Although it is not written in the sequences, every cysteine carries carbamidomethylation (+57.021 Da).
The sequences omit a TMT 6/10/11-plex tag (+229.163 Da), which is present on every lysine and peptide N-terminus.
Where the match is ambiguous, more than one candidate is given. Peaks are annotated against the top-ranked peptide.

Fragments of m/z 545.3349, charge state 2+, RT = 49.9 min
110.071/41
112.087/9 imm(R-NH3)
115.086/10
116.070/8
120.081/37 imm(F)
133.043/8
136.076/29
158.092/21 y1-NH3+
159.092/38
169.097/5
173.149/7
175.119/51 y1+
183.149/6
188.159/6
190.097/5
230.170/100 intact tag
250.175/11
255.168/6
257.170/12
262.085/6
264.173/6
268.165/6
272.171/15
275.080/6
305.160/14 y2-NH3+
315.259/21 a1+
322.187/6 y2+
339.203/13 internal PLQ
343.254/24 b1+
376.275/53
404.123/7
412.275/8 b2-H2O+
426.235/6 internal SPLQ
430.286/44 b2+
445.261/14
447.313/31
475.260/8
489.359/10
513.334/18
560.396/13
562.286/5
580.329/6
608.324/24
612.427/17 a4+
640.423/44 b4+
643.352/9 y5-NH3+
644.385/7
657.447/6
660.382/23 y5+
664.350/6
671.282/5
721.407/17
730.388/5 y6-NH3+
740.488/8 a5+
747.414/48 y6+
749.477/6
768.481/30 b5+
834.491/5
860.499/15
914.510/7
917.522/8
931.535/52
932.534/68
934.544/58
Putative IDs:
1) ISPLQFR (confidence 95%)
PTMs: only the fixed ones | Chemical formula: C48[13C]4H85N12[15N]O12 | Explained intensity: 44% | Bonds covered: 5 of 6 | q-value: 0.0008 | Order not shown by the fragments: P3-L4

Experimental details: The sample was sourced from Mus musculus. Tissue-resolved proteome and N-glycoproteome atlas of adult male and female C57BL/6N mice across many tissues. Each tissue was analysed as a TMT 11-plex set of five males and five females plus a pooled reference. Conditions of this sample: strain: C57BL/6N; sex: male and female mixed in TMT set. enzyme=trypsin. Spectra were acquired by HCD fragmentation; the instrument was Orbitrap Exploris 240.